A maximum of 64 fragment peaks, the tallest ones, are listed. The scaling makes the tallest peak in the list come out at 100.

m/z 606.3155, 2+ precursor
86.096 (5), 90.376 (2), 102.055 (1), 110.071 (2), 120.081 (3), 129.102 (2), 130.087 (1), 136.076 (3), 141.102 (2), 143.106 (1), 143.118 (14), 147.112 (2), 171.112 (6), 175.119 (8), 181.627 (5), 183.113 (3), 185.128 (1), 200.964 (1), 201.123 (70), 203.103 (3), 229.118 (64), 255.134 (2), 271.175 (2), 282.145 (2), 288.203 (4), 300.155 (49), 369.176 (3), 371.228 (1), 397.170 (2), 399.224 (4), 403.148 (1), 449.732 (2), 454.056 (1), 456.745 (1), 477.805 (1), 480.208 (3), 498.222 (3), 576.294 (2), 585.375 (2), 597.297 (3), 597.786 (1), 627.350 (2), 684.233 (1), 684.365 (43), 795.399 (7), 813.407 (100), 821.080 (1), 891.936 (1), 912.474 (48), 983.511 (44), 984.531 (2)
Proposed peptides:
1. DLAVEGN[Ammonia-loss]EIIR | more likely than not, 70%
Measured neutral mass: 1210.616 Da
Fragment annotation:
175.119 y1
288.203 y2
627.350 y5
684.365 y6
813.407 y7
912.474 y8
456.745 y8^2
983.511 y9
229.118 b2
300.155 b3
399.224 b4
271.175 y2-NH3
795.399 y7-H2O
282.145 b3-H2O
201.123 a2
371.228 a4
143.118 AV-CO internal
171.112 AV internal
185.128 LA internal
397.170 GN[Ammonia-loss]EI internal
86.096 L/I immonium
102.055 E immonium

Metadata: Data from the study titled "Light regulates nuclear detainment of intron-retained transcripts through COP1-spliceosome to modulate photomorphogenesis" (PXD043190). The sample was sourced from Arabidopsis thaliana. Conditions of this sample: genotype: DCS3 overexpression (HA tag); treatment: immunoprecipitation bait DCS3 (HA tag). The sample was digested using trypsin. Instrument: Orbitrap Fusion (fragmentation by HCD).